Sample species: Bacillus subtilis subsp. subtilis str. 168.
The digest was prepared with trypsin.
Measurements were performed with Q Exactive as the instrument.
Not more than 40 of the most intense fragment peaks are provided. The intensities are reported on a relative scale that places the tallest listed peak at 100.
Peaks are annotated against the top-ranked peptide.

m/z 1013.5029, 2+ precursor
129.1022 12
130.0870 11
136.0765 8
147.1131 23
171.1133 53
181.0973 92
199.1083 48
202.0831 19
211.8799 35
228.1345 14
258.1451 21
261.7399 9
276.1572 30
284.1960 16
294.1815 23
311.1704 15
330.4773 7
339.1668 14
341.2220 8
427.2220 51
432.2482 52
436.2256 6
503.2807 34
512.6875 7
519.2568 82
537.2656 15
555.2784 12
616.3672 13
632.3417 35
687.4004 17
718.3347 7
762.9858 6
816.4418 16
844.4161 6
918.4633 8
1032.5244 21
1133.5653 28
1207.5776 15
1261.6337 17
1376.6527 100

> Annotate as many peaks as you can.
y1 +K = 147.1131 | y2 +E = 276.1572 | y4 +GV = 432.2482 | y5 +A = 503.2807 | y6 +L = 616.3672 | y7 +A = 687.4004 | y8 +E = 816.4418 | y10 +SE = 1032.5244 | y11 +T = 1133.5653 | y12 +Q = 1261.6337 | y13 +D = 1376.6527 | y16 2+ +PTI = 844.4161 | b3 +[Gln->pyro-Glu]-QNL = 339.1668 | b4 +P = 436.2256 | b5 +T = 537.2656 | y1-H2O = 129.1022 | y1-NH3 = 130.0870 | y2-H2O = 258.1451 | b5-H2O = 519.2568 | b6-H2O = 632.3417 | a3 = 311.1704 | internal PT-CO = 171.1133 | internal PT-H2O = 181.0973 | internal PT = 199.1083 | internal NL = 228.1345 | internal PTID = 427.2220 | internal PTIDQ = 555.2784

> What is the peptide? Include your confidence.
[Gln->pyro-Glu]-QNLPTIDQTSEEALAGVEK
Reliability: firm
Next best: none found